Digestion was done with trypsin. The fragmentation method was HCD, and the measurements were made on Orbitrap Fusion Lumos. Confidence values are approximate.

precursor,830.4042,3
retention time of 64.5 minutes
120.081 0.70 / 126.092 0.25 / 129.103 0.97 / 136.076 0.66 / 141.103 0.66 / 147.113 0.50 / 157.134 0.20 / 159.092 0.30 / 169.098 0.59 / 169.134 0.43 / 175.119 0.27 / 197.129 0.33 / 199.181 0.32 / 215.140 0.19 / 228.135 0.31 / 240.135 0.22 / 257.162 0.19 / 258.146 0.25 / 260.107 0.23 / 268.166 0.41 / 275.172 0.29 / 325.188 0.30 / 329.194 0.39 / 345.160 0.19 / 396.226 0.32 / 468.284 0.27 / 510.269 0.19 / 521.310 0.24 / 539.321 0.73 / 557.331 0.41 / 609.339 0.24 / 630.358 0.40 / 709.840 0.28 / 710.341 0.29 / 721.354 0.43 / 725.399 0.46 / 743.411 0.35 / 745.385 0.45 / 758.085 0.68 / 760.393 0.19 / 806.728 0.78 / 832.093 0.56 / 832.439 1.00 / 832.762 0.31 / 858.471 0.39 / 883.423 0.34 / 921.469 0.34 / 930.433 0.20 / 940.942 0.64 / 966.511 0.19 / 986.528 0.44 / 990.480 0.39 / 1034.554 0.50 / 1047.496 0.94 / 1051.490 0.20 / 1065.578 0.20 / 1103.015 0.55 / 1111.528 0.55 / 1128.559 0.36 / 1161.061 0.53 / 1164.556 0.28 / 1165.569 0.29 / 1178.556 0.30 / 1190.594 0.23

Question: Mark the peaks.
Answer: imm. F at 120.08, y1-H2O at 129.10, a2 at 141.10, y1 at 147.11, b2 at 169.10, internal PV-CO at 169.13, internal PV at 197.13, internal VQ at 228.14, y2-H2O at 257.16, y2-NH3 at 258.15, b3 at 268.17, y2 at 275.17, internal PVQ at 325.19, b4 at 396.23, b5 at 510.27, b6 at 609.34, y5 at 630.36, y6 at 745.39, y12^2 at 760.39, y20^3 at 806.73, y7 at 858.47, y14^2 at 883.42, b16^2 at 930.43, y15^2 at 940.94, y8 at 986.53, y16^2 at 990.48, y17^2 at 1047.50, b18^2 at 1051.49, y18-NH3^2 at 1103.02, y18^2 at 1111.53, y19^2 at 1161.06

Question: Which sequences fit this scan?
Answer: APVQNVDMDEFEKQIDQNLQK
Chance of being right: 99%
Next best: none found